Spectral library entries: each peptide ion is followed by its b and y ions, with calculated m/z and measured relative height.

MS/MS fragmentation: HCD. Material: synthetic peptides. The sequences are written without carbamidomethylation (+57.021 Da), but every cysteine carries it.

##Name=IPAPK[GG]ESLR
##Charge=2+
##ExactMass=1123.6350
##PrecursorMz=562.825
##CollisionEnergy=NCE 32
# mz	relative abundance [%]	Annotation
175.119	4	y1
211.144	13	b2
282.181	6	b3
375.235	3	y3
422.238	82	y6++
457.756	15	y7++
504.278	4	y4
506.283	100	y8++
746.416	5	y5
843.468	63	y6
914.505	35	y7
1011.558	19	y8

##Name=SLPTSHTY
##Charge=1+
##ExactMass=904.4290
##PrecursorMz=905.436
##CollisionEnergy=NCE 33
# mz	relative abundance [%]	Annotation
283.129	8	y2
420.188	40	y3
507.220	17	y4
623.315	14	b6
705.320	100	y6
724.362	21	b7

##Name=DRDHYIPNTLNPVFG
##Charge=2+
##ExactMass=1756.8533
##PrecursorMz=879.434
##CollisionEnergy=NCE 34
# mz	relative abundance [%]	Annotation
223.108	14	y2
387.162	8	b3
419.229	17	y4
506.236	10	b8++
524.221	8	b4
556.760	18	b9++
613.302	3	b10++
670.323	21	b11++
687.284	29	b5
718.849	8	b12++
800.369	100	b6
1011.464	9	b8
1112.512	9	b9
1225.596	12	b10
1339.639	38	b11

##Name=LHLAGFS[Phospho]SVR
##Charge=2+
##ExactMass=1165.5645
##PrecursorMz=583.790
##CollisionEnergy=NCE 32
# mz	relative abundance [%]	Annotation
175.119	12	y1
251.150	100	b2
274.187	11	y2
364.234	37	b3
435.271	7	b4
492.293	2	b5
527.247	7	y9++
639.361	2	b6
732.308	6	y6
803.345	13	y7
916.429	17	y8

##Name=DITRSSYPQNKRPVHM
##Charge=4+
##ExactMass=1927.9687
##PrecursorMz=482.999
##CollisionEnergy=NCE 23
# mz	relative abundance [%]	Annotation
150.058	2	y1
229.118	7	b2
330.669	1	b6++
369.534	11	y9+++
412.201	1	b7++
423.889	1	y10+++
505.272	2	y8++
533.944	2	y13+++
553.798	45	y9++
567.627	100	y14+++
593.980	6	b15+++
605.321	2	y15+++
635.330	3	y10++
660.331	8	b6
823.394	3	b7

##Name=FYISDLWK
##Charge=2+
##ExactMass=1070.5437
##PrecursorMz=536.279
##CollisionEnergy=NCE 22
# mz	relative abundance [%]	Annotation
147.113	2	y1
311.139	58	b2
333.192	3	y2
381.213	2	y6++
424.223	6	b3
446.276	2	y3
462.745	2	y7++
561.303	4	y4
648.335	32	y5
761.419	100	y6
924.483	13	y7

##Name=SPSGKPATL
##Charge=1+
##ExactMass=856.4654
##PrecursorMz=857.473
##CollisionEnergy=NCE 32
# mz	relative abundance [%]	Annotation
185.092	28	b2
233.150	7	y2
272.124	13	b3
329.146	31	b4
401.239	24	y4
457.241	100	b5
529.334	5	y5
554.293	9	b6
586.356	8	y6
625.330	14	b7
726.378	15	b8

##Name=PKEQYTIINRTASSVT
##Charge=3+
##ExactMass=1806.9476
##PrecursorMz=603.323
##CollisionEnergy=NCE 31
# mz	relative abundance [%]	Annotation
120.066	100	y1
219.134	10	y2
226.155	17	b2
355.198	6	b3
374.187	2	b6++
430.729	3	b7++
483.256	2	b4
622.343	4	b10++
646.320	7	b5
672.867	5	b11++
708.386	15	b12++
721.384	4	y7
747.367	7	b6
751.902	21	b13++
795.418	79	b14++
835.427	7	y8
844.952	38	b15++
860.451	10	b7
948.511	5	y9
1061.595	3	y10